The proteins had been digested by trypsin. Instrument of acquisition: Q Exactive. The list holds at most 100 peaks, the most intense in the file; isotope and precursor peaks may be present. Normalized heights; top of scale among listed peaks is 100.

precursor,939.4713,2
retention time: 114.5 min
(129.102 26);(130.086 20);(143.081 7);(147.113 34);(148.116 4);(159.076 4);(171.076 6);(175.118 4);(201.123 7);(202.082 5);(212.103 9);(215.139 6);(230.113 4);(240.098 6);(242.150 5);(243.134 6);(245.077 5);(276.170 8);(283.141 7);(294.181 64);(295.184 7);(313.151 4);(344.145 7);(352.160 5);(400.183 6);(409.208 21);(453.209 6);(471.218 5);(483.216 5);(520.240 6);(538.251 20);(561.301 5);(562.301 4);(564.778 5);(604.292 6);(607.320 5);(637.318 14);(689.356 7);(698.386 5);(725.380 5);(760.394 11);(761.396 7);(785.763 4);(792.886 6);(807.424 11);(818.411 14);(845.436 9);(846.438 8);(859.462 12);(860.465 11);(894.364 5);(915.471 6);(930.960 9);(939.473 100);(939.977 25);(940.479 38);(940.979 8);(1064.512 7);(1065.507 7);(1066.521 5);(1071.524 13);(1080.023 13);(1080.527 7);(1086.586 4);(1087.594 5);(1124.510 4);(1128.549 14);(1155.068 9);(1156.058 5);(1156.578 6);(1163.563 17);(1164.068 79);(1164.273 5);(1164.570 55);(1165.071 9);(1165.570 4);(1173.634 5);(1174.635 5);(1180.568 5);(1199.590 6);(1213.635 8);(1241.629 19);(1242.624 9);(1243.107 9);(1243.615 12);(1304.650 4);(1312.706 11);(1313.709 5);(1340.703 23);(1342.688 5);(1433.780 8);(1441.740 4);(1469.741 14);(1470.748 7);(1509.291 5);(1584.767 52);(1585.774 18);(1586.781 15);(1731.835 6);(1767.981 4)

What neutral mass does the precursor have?
The neutral mass is 1876.928 Da, from (m/z − 1.00728) × 2.

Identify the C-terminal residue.
Lysine, i.e. K.

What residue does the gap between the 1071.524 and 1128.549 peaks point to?
They sit 57.025 apart, and that matches glycine (G) (residue mass 57.021).

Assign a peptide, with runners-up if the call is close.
{"LEGELRNMQGLVEDFK": "99%"}

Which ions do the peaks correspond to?
y1-H2O = 129.102 | y1-NH3 = 130.086 | y1 = 147.113 | y1 isotope = 148.116 | a2 = 215.139 | b2 = 243.134 | internal-ED = 245.077 | y2-H2O = 276.170 | y2 = 294.181 | y2 isotope = 295.184 | internal-VED = 344.145 | y3 = 409.208 | y4-H2O = 520.240 | y4 = 538.251 | b10++ = 564.778 | y5 = 637.318 | b6 = 698.386 | y12++ = 725.380 | b14++ = 792.886 | y7 = 807.424 | y14++ = 818.411 | p-NH3++ = 930.960 | p++ = 939.473 | p++ isotope = 939.977 | p++ 2nd isotope = 940.479 | p++ 3rd isotope = 940.979 | b9 = 1071.524 | b10 = 1128.549 | y10 = 1180.568 | a11 = 1213.635 | b11 = 1241.629 | b11 isotope = 1242.624 | a12 = 1312.706 | a12 isotope = 1313.709 | b12 = 1340.703 | a13 = 1441.740 | b13 = 1469.741 | b13 isotope = 1470.748 | b14 = 1584.767 | b14 isotope = 1585.774 | b14 2nd isotope = 1586.781 | b15 = 1731.835